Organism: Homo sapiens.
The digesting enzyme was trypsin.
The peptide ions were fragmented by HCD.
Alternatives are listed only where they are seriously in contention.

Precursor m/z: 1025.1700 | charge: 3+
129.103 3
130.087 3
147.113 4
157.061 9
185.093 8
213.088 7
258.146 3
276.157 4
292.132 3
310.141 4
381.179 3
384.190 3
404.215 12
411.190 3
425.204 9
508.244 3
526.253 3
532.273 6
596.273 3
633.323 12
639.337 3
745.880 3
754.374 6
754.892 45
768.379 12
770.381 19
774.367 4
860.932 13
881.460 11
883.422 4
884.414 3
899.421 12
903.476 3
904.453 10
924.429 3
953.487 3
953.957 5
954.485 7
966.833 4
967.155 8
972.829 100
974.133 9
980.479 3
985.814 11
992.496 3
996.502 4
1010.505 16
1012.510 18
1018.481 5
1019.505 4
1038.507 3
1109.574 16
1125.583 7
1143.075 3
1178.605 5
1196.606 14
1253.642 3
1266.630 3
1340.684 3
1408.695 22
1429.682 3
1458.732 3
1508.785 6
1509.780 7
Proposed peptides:
* [Acetyl]-DPPTETLELEVSPDPASQILEHTQGAEK - 99%
Calculated mass: 3072.4775 Da | Explained intensity: 64% | Species: Homo sapiens | Observed mass: 3072.488 Da
Labelled peaks: 147.113 (y1 +K); 276.157 (y2 +E); 404.215 (y4 +GA); 532.273 (y5 +Q); 633.323 (y6 +T); 770.381 (y7 +H); 899.421 (y8 +E); 1012.510 (y9 +L); 1125.583 (y10 +I); 1253.642 (y11 +Q); 1340.684 (y12 +S); 1508.785 (y14 +PA); 754.892 (y14²⁺); 860.932 (y16²⁺ +PD); 904.453 (y17²⁺ +S); 1018.481 (y19²⁺ +EV); 1458.732 (y27²⁺); 972.829 (y27³⁺); 1038.507 (b9); 1266.630 (b11 +EV); 129.103 (y1-H2O); 130.087 (y1-NH3); 258.146 (y2-H2O); 745.880 (y14-H2O²⁺); 1010.505 (a9); 1019.505 (p-NH3³⁺); 310.141 (internal PDP); 381.179 (internal PDPA); 384.190 (internal PASQ); 425.204 (internal PPTE); 526.253 (internal PPTET); 596.273 (internal PDPASQ); 639.337 (internal PPTETL); 1509.780 (y14 iso1)